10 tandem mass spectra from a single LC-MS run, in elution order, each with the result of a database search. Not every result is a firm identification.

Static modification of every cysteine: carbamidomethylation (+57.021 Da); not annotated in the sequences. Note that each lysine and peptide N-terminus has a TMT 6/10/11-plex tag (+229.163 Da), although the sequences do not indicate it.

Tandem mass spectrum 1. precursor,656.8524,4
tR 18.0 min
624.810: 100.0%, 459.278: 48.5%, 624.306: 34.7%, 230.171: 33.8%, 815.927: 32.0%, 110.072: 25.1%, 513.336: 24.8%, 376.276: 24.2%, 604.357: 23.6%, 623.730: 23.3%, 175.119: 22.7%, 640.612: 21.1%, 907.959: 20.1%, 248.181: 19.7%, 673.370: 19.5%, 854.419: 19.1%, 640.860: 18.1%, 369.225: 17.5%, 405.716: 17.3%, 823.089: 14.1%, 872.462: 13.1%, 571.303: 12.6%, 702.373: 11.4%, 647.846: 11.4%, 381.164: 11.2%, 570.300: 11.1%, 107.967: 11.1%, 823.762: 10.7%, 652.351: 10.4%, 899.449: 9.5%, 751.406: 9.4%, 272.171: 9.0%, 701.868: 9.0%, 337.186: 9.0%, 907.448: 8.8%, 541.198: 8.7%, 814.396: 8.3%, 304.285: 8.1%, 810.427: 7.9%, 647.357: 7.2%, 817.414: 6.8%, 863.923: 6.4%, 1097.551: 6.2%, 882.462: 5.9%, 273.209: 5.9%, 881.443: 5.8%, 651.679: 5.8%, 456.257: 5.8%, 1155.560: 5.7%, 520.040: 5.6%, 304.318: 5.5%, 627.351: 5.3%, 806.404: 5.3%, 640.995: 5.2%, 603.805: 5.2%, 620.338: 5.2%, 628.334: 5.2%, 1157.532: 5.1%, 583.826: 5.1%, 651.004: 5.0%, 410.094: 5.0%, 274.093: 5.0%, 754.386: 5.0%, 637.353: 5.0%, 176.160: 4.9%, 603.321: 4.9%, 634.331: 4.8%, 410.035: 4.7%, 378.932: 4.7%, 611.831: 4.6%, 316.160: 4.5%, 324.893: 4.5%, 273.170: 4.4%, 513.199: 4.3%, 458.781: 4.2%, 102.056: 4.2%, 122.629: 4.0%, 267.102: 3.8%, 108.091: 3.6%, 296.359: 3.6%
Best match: TNKN[Deamidated]GGNQEVEIAHCHK
P(correct): 95%
Cleavages seen: 10 of 16
Measured neutral mass: 2623.380 Da
Order not shown by the fragments: T1-N4, G5-Q8
Peak annotations: 459.278 is b4++, 230.171 is cleaved tag, 815.927 is b11++, 110.072 is imm(H), 513.336 is y2, 376.276 is y1, 673.370 is y3, 854.419 is y13++, 405.716 is y4++, 872.462 is b12++, 702.373 is b9++ isotope, 652.351 is prec-H2O++++, 751.406 is b10++, 701.868 is b9++, 337.186 is y3++, 810.427 is y4, 637.353 is b8++, 603.321 is y8-NH3++, 611.831 is y8++, 102.056 is imm(E)

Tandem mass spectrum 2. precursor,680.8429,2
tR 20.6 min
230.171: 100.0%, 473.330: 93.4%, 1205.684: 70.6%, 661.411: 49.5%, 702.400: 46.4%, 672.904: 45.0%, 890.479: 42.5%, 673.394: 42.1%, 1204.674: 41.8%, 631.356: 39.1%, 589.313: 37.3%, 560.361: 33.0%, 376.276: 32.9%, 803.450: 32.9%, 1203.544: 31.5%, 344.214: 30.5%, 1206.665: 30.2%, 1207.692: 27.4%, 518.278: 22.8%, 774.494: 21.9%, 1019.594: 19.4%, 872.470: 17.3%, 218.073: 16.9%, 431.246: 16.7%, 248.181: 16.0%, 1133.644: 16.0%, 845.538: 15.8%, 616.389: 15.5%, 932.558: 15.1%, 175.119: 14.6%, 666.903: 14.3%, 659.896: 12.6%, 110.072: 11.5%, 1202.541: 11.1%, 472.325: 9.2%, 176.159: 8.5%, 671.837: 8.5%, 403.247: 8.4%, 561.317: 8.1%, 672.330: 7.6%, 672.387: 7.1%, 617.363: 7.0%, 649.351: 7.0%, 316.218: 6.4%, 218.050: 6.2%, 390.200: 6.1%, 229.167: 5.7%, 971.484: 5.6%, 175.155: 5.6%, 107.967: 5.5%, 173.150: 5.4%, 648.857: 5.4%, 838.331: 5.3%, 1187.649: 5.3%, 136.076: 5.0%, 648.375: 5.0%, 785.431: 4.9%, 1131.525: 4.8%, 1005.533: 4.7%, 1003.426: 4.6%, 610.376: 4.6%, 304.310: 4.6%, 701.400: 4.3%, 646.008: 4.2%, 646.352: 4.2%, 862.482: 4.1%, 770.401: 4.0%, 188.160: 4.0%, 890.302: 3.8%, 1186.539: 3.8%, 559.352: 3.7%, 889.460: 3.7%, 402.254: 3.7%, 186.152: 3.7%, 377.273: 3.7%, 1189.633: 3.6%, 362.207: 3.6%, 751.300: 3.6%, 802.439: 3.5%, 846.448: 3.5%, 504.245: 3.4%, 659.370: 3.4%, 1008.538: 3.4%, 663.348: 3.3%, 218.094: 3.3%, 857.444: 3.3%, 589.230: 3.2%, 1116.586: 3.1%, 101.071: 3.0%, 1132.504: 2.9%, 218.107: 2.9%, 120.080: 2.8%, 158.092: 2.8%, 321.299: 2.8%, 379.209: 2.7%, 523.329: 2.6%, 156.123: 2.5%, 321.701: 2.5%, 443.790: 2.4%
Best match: CNSCSFK
P(correct): 70%
Measured neutral mass: 1359.671 Da
Peak annotations: 230.171 is cleaved tag, 376.276 is y1, 671.837 is prec-H2O++, 672.330 is prec-NH3++, 390.200 is b1, 971.484 is y6, 838.331 is b5, 610.376 is y3, 770.401 is y4, 362.207 is a1, 751.300 is b4, 504.245 is b2, 857.444 is y5, 120.080 is imm(F)

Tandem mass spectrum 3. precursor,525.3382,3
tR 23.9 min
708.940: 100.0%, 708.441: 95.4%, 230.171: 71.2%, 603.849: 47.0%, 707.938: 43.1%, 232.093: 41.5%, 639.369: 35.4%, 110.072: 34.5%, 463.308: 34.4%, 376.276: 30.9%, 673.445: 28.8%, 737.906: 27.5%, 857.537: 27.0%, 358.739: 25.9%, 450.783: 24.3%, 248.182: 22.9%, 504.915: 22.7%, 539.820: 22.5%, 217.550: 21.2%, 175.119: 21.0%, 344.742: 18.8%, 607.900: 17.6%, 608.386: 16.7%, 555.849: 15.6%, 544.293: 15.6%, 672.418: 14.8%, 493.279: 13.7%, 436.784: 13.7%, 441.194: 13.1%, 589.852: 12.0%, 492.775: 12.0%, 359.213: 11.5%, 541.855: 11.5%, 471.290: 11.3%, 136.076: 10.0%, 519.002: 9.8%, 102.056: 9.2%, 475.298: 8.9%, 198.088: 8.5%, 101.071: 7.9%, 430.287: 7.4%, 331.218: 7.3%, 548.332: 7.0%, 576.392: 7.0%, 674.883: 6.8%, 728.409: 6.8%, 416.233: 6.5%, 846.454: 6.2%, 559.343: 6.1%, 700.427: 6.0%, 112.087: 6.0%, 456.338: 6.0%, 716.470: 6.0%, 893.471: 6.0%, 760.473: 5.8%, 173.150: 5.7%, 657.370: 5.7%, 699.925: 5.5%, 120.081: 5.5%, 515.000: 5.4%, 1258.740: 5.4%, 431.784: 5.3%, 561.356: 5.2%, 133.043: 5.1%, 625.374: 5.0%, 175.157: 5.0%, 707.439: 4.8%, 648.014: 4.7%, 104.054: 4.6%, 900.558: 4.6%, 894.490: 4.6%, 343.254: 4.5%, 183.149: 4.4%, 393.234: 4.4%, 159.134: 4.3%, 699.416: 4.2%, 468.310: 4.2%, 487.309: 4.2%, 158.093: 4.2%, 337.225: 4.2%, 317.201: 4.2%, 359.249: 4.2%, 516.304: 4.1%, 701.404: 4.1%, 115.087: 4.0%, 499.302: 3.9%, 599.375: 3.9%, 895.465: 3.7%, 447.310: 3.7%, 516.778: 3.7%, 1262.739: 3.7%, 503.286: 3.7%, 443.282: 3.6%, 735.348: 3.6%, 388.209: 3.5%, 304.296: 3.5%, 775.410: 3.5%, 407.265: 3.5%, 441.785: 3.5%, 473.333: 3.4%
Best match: EKPSPISK picked at isotope +1
P(correct): 99%
Cleavages seen: 7 of 7
Measured neutral mass: 1572.993 Da (M+1 peak)
Order not shown by the fragments: none
Peak annotations: 230.171 is cleaved tag, 463.308 is y2, 376.276 is y1, 673.445 is y4, 857.537 is y6, 358.739 is b2++, 450.783 is b4++, 607.900 is y7++, 555.849 is b6++, 359.213 is b1, 519.002 is prec-H2O+++, 102.056 is imm(E), 331.218 is a1, 576.392 is y3, 716.470 is b2, 760.473 is y5, 900.558 is b4, 337.225 is y4++, 359.249 is y1-NH3, 499.302 is b5++, 407.265 is b3++

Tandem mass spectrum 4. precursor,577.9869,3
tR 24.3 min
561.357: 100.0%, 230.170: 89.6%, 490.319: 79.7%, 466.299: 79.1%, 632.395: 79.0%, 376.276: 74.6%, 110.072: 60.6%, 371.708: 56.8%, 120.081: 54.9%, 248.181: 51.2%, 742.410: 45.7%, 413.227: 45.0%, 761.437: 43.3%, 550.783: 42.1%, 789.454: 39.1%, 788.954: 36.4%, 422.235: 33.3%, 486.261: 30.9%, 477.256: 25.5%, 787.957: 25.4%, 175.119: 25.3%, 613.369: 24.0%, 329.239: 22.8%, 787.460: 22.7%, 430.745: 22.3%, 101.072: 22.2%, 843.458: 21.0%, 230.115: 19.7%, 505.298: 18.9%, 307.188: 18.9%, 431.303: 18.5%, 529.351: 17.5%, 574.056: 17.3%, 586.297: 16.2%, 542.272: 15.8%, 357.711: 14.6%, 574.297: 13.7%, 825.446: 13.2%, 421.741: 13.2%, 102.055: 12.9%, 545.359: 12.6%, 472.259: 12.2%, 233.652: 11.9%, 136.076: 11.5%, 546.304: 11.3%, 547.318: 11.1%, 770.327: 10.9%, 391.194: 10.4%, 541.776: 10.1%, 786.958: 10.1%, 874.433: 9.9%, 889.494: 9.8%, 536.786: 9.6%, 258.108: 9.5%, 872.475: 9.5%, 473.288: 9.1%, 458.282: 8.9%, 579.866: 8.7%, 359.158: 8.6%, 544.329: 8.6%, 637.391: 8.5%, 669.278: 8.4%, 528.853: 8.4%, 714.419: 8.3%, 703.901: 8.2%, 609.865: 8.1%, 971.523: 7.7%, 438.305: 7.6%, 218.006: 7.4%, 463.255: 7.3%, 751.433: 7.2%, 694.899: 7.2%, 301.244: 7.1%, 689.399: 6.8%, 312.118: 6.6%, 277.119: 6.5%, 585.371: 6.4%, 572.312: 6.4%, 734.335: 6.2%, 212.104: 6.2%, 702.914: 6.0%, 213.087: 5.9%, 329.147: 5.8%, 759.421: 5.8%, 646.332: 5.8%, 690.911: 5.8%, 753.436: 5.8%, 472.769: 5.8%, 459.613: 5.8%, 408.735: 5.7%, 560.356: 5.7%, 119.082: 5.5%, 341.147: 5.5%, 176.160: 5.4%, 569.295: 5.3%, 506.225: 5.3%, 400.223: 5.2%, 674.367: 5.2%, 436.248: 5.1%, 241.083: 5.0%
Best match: VHFETQEAANK
P(correct): 99%
Cleavages seen: 10 of 10
Measured neutral mass: 1730.939 Da
Peptide ends: one end was not made by the enzyme
Order not shown by the fragments: none
Peak annotations: 561.357 is y3, 230.170 is cleaved tag, 490.319 is y2, 466.299 is b2, 632.395 is y4, 376.276 is y1, 110.072 is imm(H), 371.708 is b4++, 120.081 is imm(F), 742.410 is b4, 413.227 is b5-H2O++, 761.437 is y5, 550.783 is b7++, 422.235 is b5++, 486.261 is b6++, 477.256 is b6-H2O++, 613.369 is b3, 329.239 is b1, 101.072 is imm(Q), 843.458 is b5, 230.115 is int TQ, 307.188 is b3++, 586.297 is b8++, 542.272 is b7-NH3++, 825.446 is b5-H2O, 102.055 is imm(E), 233.652 is b2++, 541.776 is b7-H2O++, 889.494 is y6, 258.108 is int QE, 872.475 is y6-NH3, 473.288 is y2-NH3, 359.158 is int ETQ, 544.329 is y3-NH3, 714.419 is a4, 971.523 is b6, 438.305 is a2, 301.244 is a1, 277.119 is int FE, 585.371 is a3, 572.312 is prec-NH3+++, 212.104 is int TQ-H2O, 329.147 is int QEA, 341.147 is int ETQ-H2O, 506.225 is int FETQ, 436.248 is y6-H2O++

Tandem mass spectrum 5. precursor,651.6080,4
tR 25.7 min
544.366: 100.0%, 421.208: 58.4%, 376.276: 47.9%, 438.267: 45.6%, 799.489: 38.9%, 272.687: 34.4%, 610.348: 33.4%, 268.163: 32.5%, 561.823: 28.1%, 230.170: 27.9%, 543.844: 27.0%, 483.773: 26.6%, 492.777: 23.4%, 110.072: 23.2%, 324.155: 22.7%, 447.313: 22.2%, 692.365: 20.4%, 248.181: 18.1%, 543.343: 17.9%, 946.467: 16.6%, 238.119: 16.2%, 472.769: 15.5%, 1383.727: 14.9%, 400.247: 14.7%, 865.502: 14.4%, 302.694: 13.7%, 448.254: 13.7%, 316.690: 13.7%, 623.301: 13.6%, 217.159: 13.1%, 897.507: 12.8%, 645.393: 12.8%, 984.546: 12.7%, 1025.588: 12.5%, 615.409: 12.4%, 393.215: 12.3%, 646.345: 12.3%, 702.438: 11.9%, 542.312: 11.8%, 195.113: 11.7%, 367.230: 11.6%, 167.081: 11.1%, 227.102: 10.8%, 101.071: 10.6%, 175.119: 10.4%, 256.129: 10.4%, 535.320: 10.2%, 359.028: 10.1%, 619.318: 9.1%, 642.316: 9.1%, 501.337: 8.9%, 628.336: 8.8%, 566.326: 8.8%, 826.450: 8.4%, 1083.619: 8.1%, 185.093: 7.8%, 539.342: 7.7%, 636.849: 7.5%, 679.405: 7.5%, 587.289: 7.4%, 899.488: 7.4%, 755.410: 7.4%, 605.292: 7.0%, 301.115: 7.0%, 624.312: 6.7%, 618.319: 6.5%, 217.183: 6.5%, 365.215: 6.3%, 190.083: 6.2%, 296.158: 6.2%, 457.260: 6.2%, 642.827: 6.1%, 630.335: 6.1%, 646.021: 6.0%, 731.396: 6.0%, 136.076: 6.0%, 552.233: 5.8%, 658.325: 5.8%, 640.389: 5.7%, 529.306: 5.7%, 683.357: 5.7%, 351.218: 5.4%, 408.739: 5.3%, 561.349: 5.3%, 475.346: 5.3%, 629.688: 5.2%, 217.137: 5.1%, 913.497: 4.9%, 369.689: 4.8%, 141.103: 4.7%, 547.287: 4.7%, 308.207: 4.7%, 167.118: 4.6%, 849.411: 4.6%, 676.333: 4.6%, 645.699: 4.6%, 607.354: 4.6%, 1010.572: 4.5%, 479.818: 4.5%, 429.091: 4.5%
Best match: HAPPPPSAVN[Deamidated]GQPPPEPSAPAK picked at isotope +1
P(correct): 90%
Cleavages seen: 18 of 21
Measured neutral mass: 2602.403 Da (M+1 peak)
Order not shown by the fragments: P6-S7, N10-G11, P15-E16
Peak annotations: 544.366 is y3, 421.208 is int PPPE, 376.276 is y1, 438.267 is b2, 799.489 is y6, 272.687 is y3++, 610.348 is y10++, 268.163 is b3++, 561.823 is y9++, 230.170 is cleaved tag, 483.773 is b8-H2O++, 492.777 is b8++, 110.072 is imm(H), 324.155 is int PPE, 447.313 is y2, 692.365 is b12++, 238.119 is int PSA-H2O, 1383.727 is b12, 400.247 is y6++, 448.254 is b7-H2O++, 316.690 is b4++, 984.546 is b8, 1025.588 is y8, 615.409 is y4, 702.438 is y5, 542.312 is b9++, 195.113 is int PP, 367.230 is b1, 167.081 is int PS-H2O, 227.102 is int PE, 101.071 is imm(Q), 256.129 is int PSA, 535.320 is b3, 628.336 is b11++, 1083.619 is b9, 185.093 is int PS, 605.292 is int PPPEPS, 301.115 is int N[Deamidated]GQ, 365.215 is b5++, 457.260 is b7++, 683.357 is b12-H2O++, 547.287 is int PPPPSA, 308.207 is y4++, 167.118 is int PP-CO

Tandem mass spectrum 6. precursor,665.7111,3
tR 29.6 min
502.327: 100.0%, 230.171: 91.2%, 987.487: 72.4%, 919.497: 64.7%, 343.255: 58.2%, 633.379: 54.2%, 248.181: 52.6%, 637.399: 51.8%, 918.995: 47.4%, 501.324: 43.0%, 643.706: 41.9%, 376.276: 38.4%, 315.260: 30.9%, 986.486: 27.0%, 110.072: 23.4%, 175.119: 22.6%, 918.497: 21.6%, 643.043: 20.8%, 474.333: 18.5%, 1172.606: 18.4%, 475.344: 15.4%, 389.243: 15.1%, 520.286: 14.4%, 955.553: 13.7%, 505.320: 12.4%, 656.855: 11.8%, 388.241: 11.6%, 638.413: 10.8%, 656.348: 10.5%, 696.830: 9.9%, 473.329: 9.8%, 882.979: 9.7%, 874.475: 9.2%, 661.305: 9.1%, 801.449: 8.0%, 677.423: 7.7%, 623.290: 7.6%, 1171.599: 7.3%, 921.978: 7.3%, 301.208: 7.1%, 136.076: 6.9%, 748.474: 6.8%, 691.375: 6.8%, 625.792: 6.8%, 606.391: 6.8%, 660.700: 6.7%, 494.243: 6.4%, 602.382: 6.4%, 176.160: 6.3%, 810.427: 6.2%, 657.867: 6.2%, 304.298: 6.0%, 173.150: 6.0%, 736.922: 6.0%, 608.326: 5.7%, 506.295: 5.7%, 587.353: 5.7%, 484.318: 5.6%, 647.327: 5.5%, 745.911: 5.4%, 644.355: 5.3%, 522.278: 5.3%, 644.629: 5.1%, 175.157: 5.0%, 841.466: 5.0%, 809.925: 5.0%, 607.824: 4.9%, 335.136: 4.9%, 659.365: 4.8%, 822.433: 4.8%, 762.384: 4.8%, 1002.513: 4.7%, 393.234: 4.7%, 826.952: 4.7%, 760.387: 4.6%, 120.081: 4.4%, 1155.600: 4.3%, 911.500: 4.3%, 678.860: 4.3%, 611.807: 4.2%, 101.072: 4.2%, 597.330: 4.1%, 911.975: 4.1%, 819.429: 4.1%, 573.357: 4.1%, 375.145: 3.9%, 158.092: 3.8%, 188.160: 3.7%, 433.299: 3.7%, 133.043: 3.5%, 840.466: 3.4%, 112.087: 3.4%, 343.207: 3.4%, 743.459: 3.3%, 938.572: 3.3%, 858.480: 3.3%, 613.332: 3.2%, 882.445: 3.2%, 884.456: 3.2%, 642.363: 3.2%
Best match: YECKPGYYVK picked at isotope +1
P(correct): 80%
Measured neutral mass: 1994.111 Da (M+1 peak)
Peak annotations: 230.171 is cleaved tag, 376.276 is y1, 475.344 is y2, 520.286 is b4++, 955.553 is y6, 638.413 is y3, 801.449 is y9++, 136.076 is imm(Y), 810.427 is b9++ isotope, 736.922 is y8++, 522.278 is b2, 841.466 is y5-NH3, 809.925 is b9++, 659.365 is prec-H2O+++, 393.234 is b1, 760.387 is b8++, 678.860 is b7++, 597.330 is b6++, 133.043 is imm(C(cam)), 858.480 is y5

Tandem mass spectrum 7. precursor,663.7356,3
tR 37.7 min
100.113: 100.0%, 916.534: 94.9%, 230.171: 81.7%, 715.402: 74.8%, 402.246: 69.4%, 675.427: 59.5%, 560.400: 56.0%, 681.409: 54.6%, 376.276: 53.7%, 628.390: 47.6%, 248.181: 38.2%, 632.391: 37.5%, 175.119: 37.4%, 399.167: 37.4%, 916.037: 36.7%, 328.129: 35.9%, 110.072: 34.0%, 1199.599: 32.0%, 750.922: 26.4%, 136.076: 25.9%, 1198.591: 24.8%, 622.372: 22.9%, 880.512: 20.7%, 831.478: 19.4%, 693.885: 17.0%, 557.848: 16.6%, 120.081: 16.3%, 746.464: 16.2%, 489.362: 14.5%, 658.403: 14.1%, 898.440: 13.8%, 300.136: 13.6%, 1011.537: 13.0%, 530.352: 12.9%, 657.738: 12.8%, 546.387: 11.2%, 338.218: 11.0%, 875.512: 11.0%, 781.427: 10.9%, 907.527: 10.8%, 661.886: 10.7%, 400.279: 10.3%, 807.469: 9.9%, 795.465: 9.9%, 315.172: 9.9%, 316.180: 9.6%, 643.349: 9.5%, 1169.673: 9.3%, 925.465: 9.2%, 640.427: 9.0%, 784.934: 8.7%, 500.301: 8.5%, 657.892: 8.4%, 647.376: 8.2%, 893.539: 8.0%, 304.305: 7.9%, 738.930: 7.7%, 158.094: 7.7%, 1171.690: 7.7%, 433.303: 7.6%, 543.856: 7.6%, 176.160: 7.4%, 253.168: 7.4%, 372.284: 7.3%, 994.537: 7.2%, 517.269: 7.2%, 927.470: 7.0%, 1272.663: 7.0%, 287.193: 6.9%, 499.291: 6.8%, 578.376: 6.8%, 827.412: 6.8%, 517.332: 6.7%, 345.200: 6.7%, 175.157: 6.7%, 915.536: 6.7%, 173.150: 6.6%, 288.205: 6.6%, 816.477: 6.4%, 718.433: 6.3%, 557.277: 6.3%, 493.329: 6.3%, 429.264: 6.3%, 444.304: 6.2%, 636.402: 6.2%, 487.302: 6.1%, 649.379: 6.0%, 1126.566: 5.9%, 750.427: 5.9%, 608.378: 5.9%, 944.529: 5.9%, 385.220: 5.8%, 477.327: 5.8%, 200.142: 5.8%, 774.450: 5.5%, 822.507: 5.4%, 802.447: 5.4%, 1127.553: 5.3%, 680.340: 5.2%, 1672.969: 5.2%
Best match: GILDKEEAN[Deamidated]AIK
P(correct): 99%
Cleavages seen: 11 of 11
Measured neutral mass: 1988.185 Da
Order not shown by the fragments: none
Peak annotations: 230.171 is cleaved tag, 715.402 is b9++, 675.427 is y4, 560.400 is y3, 681.409 is y8++, 376.276 is y1, 628.390 is b4, 750.922 is b10++, 622.372 is b7++, 557.848 is b6++, 746.464 is y5, 489.362 is y2, 658.403 is y4-NH3, 657.738 is prec-H2O+++, 338.218 is y4++, 875.512 is y6, 400.279 is b2, 807.469 is b11++, 795.465 is y10++, 657.892 is b8++, 738.930 is y9++, 372.284 is a2, 287.193 is b1, 493.329 is b5++, 649.379 is b8-NH3++

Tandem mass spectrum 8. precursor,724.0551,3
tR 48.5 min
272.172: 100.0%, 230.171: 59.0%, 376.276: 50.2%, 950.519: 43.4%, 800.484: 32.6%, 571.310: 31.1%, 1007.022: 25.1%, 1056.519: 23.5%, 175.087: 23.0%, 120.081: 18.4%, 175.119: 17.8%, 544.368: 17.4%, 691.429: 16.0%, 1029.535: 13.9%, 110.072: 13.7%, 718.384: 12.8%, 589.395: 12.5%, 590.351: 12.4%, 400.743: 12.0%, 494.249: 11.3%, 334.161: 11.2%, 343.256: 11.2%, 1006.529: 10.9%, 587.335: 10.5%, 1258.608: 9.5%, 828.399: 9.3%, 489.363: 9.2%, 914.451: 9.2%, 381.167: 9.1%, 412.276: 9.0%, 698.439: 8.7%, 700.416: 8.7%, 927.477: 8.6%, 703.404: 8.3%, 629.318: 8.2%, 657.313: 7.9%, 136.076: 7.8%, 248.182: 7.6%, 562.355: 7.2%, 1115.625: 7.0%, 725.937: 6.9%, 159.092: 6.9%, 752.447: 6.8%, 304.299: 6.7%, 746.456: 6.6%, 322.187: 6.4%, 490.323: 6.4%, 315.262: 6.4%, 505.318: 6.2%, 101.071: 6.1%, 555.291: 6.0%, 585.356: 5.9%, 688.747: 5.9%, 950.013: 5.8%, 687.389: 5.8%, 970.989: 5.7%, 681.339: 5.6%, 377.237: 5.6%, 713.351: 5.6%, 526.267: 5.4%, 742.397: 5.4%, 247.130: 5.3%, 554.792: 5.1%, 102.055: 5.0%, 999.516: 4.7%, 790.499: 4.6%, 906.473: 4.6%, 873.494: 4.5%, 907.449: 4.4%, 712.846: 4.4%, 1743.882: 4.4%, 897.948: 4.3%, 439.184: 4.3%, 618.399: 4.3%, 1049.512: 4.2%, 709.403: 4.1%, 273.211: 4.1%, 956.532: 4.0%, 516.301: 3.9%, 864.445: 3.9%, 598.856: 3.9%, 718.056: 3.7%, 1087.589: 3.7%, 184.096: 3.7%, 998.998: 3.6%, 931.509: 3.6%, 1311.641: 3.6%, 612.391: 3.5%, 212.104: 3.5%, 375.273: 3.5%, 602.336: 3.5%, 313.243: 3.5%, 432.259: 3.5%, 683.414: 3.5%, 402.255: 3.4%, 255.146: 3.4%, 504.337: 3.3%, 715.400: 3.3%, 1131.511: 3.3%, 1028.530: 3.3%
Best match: LTNENLDLMEQLEK with a sodium ion in place of a proton (+21.982 Da) (unlocalised)
P(correct): 90%
Measured neutral mass: 2169.143 Da
Peak annotations: 230.171 is cleaved tag, 376.276 is y1, 571.310 is y7++, 1029.535 is b7, 718.384 is prec-NH3+++, 343.256 is b1, 914.451 is y13++, 746.456 is y4, 315.262 is a1, 505.318 is y2, 101.071 is imm(Q), 687.389 is b4, 742.397 is y10++, 102.055 is imm(E), 618.399 is y3, 718.056 is prec-H2O+++, 1028.530 is y6

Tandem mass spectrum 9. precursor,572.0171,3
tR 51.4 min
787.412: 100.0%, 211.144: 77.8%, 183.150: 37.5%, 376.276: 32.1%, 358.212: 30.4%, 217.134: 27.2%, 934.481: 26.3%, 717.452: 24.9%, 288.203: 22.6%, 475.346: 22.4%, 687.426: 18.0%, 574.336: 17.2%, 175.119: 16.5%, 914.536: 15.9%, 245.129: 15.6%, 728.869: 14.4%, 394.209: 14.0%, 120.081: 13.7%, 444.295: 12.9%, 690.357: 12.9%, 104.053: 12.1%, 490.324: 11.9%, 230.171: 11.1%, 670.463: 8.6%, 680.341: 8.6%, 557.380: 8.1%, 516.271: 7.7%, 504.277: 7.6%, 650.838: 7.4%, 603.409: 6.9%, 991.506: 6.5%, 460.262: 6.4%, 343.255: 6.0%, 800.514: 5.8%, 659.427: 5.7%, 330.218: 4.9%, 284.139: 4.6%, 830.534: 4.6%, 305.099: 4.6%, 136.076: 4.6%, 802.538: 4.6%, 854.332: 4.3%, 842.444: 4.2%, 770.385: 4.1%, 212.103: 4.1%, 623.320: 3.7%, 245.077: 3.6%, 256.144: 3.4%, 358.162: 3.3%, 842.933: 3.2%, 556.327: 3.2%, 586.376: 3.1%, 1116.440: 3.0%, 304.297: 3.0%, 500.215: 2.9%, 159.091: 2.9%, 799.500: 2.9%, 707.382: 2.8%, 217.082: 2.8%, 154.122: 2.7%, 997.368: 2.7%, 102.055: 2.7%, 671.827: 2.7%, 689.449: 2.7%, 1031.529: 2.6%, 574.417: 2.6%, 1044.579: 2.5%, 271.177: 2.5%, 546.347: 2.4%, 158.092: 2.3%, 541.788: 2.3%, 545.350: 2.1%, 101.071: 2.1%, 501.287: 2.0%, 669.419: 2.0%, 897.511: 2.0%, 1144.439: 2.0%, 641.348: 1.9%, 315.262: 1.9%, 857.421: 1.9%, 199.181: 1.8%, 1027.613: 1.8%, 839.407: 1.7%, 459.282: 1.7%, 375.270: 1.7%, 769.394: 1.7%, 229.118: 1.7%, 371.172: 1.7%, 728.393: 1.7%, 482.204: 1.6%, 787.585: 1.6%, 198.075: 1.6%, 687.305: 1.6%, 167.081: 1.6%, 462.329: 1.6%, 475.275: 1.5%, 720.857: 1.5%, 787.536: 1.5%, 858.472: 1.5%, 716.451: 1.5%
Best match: ISGSILN[Deamidated]ELIGLVR
P(correct): 90%
Cleavages seen: 9 of 13
Measured neutral mass: 1713.029 Da
Order not shown by the fragments: S2-S4, G11-V13
Peak annotations: 687.426 is b5, 574.336 is b4, 175.119 is y1, 914.536 is y8, 444.295 is y4, 230.171 is cleaved tag, 670.463 is y6, 557.380 is y5, 343.255 is b1, 800.514 is b6, 659.427 is a5, 556.327 is b4-H2O, 799.500 is y7, 102.055 is imm(E), 1044.579 is b8, 546.347 is a4, 158.092 is y1-NH3, 669.419 is b5-H2O, 315.262 is a1, 1027.613 is y9

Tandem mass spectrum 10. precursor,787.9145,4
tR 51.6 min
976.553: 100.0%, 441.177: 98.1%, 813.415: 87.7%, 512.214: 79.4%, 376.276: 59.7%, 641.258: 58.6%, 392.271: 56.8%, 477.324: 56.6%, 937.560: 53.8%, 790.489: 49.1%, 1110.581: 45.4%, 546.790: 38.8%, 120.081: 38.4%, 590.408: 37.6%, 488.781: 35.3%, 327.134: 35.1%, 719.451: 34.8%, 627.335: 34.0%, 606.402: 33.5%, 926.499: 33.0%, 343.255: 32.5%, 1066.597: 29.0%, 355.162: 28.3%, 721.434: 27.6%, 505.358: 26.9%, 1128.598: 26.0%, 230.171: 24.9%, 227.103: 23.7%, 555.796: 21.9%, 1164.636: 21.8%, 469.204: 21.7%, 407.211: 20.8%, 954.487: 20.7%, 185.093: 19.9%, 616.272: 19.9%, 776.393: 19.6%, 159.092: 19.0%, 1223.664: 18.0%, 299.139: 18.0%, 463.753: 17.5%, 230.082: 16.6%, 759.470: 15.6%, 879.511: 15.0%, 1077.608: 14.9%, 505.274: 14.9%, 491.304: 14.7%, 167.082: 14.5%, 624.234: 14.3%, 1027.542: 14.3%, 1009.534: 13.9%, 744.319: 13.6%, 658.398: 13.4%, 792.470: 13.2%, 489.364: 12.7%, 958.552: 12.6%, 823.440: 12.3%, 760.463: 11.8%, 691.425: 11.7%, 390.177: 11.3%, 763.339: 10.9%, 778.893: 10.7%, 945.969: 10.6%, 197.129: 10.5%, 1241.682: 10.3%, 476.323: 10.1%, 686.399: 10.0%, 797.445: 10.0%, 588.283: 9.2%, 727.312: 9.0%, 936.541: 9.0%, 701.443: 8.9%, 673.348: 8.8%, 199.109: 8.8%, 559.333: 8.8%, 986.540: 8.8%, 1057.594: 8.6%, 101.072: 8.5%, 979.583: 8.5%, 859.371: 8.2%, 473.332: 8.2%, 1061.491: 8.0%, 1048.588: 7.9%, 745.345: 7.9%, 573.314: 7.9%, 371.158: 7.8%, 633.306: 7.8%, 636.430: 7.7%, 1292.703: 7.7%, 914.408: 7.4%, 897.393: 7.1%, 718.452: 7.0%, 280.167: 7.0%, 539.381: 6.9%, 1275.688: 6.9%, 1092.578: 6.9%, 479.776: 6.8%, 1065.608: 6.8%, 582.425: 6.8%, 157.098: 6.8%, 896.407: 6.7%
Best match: unidentified
Measured neutral mass: 3147.629 Da

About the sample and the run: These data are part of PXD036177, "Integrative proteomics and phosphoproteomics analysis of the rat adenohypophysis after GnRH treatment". Material from Rattus norvegicus was analysed. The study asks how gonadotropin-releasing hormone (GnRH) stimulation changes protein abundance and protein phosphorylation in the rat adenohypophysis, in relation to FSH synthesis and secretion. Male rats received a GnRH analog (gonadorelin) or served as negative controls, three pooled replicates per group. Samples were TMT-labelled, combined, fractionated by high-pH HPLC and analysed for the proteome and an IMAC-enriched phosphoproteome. The sample: material: adenohypophysis; multiplexed conditions: negative control and GnRH (gonadorelin) treated. Protease for the digest: trypsin. Note that the data were acquired on Q Exactive HF with HCD fragmentation.